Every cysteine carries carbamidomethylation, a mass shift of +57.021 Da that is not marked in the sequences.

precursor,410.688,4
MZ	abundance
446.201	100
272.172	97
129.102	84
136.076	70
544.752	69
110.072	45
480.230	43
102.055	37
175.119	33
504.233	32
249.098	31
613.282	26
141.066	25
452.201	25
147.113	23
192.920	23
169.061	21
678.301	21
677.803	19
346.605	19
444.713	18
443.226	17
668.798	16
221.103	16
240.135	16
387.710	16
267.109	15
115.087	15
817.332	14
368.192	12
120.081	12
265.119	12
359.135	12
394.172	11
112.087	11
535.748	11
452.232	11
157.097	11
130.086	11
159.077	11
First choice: Q(deam)GVEHEASRDEEPR, probability 0.99
Chemical formula: C65H102N22O28
Monoisotopic mass: 1638.7234 Da
Matched intensity: 61%
Backbone bonds with an ion: 8 of 13
From protein: Ly6/PLAUR domain-containing protein 3 (LYPD3, O95274)
Protein positions: 282-295
Taxon: Homo sapiens
Precursor neutral mass: 1638.723 Da
Explained peaks:
| m/z | ion |
|---|---|
| 175.12 | y1 |
| 272.17 | y2 |
| 444.71 | y7^2 |
| 480.23 | y8^2 |
| 544.75 | y9^2 |
| 613.28 | y10^2 |
| 677.80 | y11^2 |
| 452.20 | y11^3 |
| 504.23 | y13^3 |
| 535.75 | y9-18^2 |
| 668.80 | y11-18^2 |
| 169.06 | b2-18 |
| 102.06 | a1 |
| 159.08 | a2 |
| 129.10 | internal GV-28 |
| 157.10 | internal GV |
| 249.10 | internal EH-18 |
| 267.11 | internal EH |
| 110.07 | H immonium |
| 112.09 | R-17 immonium |
| 678.30 | y11^2 13C |

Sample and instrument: Material from Homo sapiens was analysed. Sample details: material: saliva; clinical group: healthy; fraction: 5. Protein digestion was performed with trypsin. For these spectra the fragmentation method was HCD.